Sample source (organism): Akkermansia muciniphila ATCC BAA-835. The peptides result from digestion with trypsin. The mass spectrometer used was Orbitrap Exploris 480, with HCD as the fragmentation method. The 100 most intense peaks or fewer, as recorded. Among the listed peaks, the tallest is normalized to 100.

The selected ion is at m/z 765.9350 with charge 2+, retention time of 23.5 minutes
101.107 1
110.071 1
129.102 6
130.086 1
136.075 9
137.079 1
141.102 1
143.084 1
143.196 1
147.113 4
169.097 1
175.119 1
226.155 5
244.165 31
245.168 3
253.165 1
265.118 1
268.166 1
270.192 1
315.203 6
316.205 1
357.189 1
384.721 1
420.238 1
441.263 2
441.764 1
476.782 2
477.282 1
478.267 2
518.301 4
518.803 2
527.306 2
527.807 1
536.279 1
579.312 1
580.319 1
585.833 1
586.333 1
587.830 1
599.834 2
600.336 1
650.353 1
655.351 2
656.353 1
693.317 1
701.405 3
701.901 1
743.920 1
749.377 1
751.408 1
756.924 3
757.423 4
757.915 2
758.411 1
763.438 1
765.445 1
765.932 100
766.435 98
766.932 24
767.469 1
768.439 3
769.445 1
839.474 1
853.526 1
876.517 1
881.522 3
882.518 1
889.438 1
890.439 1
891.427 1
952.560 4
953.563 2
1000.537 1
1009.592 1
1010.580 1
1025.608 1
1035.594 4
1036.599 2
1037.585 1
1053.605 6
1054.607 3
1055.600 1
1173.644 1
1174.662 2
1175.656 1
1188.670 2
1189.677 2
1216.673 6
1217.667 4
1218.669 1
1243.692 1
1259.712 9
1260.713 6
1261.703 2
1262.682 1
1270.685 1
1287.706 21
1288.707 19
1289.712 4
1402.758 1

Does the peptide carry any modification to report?
The answer is no.

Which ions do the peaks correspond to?
147.113 y(1) +K, 244.165 y(2) +P, 315.203 y(3) +A, 478.267 y(4) +Y, 579.312 y(5) +T, 650.353 y(6) +A, 763.438 y(7) +L, 876.517 y(8) +I, 270.192 b(2) +IR, 655.351 b(5) +QQE, 768.439 b(6) +I, 384.721 b(6)++, 881.522 b(7) +L, 441.263 b(7)++, 952.560 b(8) +A, 476.782 b(8)++, 1053.605 b(9) +T, 527.306 b(9)++, 1216.673 b(10) +Y, 1287.706 b(11) +A, 129.102 y(1)-H2O, 130.086 y(1)-NH3, 226.155 y(2)-H2O, 253.165 b(2)-NH3, 751.408 b(6)-NH3, 1035.594 b(9)-H2O, 518.301 b(9)-H2O++, 599.834 b(10)-H2O++, 1270.685 b(11)-NH3, 853.526 a(7), 1025.608 a(9), 1188.670 a(10), 1259.712 a(11), 756.924 parent-H2O++, 757.423 parent-NH3++, 765.932 parent++, 141.102 internal-AP-CO, 169.097 internal-AP, 265.118 internal-TY, 101.107 imm. K, 136.075 imm. Y, 137.079 imm. Y M+1, 245.168 y(2) M+1, 316.205 y(3) M+1, 441.764 b(7)++ M+1, 477.282 b(8)++ M+1, 518.803 b(9)-H2O++ M+1, 527.807 b(9)++ M+1, 580.319 y(5) M+1, 600.336 b(10)-H2O++ M+1, 656.353 b(5) M+1, 766.435 parent++ M+1, 766.932 parent++ M+2, 769.445 b(6) M+1, 882.518 b(7) M+1, 953.563 b(8) M+1, 1036.599 b(9)-H2O M+1, 1054.607 b(9) M+1, 1189.677 a(10) M+1, 1217.667 b(10) M+1, 1218.669 b(10) M+2, 1260.713 a(11) M+1, 1288.707 b(11) M+1, 1289.712 b(11) M+2

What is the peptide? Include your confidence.
* IRQQEILATYAPK, probability 0.99